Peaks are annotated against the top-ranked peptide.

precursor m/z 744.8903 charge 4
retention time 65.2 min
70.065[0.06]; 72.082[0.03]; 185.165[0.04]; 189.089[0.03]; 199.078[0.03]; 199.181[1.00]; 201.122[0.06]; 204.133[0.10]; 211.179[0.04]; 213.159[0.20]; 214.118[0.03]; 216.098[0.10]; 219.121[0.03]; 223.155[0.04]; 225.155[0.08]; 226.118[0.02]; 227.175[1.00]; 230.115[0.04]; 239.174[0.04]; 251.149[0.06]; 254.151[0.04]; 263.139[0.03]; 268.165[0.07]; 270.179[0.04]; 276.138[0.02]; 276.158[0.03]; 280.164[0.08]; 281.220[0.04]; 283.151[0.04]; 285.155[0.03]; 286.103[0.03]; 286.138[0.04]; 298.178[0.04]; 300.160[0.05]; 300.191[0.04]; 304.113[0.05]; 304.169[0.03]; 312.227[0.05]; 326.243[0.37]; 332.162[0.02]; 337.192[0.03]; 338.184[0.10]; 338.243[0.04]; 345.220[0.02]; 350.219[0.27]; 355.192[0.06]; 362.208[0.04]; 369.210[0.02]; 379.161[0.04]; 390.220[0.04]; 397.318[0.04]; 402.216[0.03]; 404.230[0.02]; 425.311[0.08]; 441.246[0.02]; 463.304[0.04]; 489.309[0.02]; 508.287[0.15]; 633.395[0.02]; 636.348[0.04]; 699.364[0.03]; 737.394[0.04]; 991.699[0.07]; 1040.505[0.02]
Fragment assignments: 338.18 [y2 +YR] | 508.29 [y4 +GL] | 636.35 [y5 +Q] | 737.39 [y6 +T] | 1040.51 [y9 +TSD] | 213.16 [b2 +LV] | 350.22 [b3 +H] | 463.30 [b4 +L] | 185.17 [a2] | 70.07 [Imm-P] | 72.08 [Imm-V]
Interpretation: LVHLGLPAMEHQFPLGPVTSDTQGLYR (prob. 0.90)
Chemical formula: C135H210N36O38S | Mass error: -0.2 ppm | Intensity explained: 18% | Backbone bonds with an ion: 8 of 26 | Species: Felis catus | Stretches of unproven order: L1-V2, G5-V18, T19-D21, G24-L25, Y26-R27

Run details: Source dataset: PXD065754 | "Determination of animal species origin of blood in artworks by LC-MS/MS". The sample: extract: tryptic peptide digest. The peptides result from digestion with trypsin. Recorded on timsTOF HT.